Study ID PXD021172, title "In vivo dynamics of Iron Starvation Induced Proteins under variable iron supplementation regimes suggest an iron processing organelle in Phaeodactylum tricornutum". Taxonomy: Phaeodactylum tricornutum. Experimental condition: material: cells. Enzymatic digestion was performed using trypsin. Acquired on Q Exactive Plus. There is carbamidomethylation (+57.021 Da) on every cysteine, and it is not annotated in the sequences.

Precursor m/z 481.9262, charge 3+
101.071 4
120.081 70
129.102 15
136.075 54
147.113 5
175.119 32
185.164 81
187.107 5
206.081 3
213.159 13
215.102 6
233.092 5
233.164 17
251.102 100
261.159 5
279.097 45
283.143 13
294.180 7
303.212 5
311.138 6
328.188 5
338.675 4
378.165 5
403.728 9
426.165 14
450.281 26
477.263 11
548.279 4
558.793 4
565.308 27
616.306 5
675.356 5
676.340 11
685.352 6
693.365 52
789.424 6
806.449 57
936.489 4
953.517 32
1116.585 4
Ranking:
#1 LVDYFLQDFKR, 0.99
Chemical formula: C69H102N16O18; Precursor mass error: +0.7 ppm; Cleavages seen: 9 of 10; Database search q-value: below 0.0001; Source protein: Protein heat shock protein Hsp70 (HSP70A, B7FQ84); Position in protein: 238-248; Organism: Phaeodactylum tricornutum; Neutral mass: 1442.757 Da; Residues whose order the peaks leave open: L1-V2
Matched peaks:
175.12  y1+
303.21  y2+
450.28  y3+
565.31  y4+
693.37  y5+
806.45  y6+
403.73  y6++
953.52  y7+
477.26  y7++
1116.59  y8+
558.79  y8++
616.31  y9++
213.16  b2+
328.19  b3+
548.28  y4-NH3+
675.36  y5-H2O+
676.34  y5-NH3+
338.68  y5-NH3++
789.42  y6-NH3+
936.49  y7-NH3+
185.16  a2+
187.11  internal VD-CO
215.10  internal VD
233.16  internal FL-CO
251.10  internal DY-CO
261.16  internal FL
279.10  internal DY
283.14  internal YF-CO
311.14  internal YF
378.17  internal VDY
426.17  internal DYF
101.07  imm Q
120.08  imm F
136.08  imm Y